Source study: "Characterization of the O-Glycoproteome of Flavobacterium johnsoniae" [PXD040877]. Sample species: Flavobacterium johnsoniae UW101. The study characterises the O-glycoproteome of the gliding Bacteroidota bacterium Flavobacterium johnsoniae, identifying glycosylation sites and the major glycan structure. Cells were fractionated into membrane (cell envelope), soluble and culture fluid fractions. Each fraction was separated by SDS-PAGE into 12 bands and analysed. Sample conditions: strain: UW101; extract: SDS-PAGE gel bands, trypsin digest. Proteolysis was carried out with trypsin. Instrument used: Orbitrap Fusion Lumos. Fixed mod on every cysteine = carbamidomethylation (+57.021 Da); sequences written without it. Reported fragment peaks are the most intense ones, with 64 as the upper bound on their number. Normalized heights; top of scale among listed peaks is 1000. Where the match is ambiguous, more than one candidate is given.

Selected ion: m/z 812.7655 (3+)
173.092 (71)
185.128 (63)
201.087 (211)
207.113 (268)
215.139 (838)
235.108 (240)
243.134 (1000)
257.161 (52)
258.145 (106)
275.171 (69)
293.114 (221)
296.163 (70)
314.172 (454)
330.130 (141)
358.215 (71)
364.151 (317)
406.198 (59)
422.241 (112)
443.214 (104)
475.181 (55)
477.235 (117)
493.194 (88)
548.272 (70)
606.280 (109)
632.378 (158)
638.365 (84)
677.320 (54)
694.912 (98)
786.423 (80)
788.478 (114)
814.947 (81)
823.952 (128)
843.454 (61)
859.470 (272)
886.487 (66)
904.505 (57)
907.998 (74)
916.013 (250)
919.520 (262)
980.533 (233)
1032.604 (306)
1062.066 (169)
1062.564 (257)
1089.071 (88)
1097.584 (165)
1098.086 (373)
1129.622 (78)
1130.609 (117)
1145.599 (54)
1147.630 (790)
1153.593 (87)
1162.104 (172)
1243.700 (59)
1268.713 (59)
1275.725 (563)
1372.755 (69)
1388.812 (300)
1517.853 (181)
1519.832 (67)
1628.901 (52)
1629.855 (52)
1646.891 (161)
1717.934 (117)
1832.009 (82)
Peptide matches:
1. IEAYELAEELKDIMRPLFQK | firm
Elemental formula: C111H178N26O33S; Theoretical neutral mass: 2435.2770 Da; Precursor error: -1.0 ppm; Matched intensity: 92%; Cleavages seen: 18 of 19; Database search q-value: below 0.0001; Source protein: Ketol-acid reductoisomerase (NADP(+)) (ilvC, A5FFY3); Location: 283-302; Taxon: Flavobacterium johnsoniae; Measured neutral mass: 2435.275 Da; Order not fixed by the main ion series: P16-L17
Explained peaks: y2 (275.171) | y3 (422.241) | y5 (632.378) | y6 (788.478) | y7 (919.520) | y8 (1032.604) | y9 (1147.630) | y10 (1275.725) | y10^2+ (638.365) | y11 (1388.812) | y11^2+ (694.912) | y12 (1517.853) | y13 (1646.891) | y13^2+ (823.952) | y14 (1717.934) | y14^2+ (859.470) | y15^2+ (916.013) | y16^2+ (980.533) | y17^2+ (1062.066) | y18^2+ (1097.584) | y19^2+ (1162.104) | b2 (243.134) | b3 (314.172) | b4 (477.235) | b5 (606.280) | b19^2+ (1145.599) | y2-H2O (257.161) | y2-NH3 (258.145) | y9-H2O (1129.622) | y9-NH3 (1130.609) | y13-NH3 (1629.855) | y13-H2O^2+ (814.947) | y18-NH3^2+ (1089.071) | y19-NH3^2+ (1153.593) | b3-H2O (296.163) | a2 (215.139) | int. EA-CO (173.092) | int. LA (185.128) | int. EA (201.087) | int. AY-CO (207.113) | int. AY (235.108) | int. YE (293.114) | int. AEE (330.130) | int. PLF (358.215) | int. EAY (364.151) | int. YEL (406.198) | int. ELAE (443.214) | int. EAYE (493.194) | y17^2+ iso1 (1062.564) | y18^2+ iso1 (1098.086)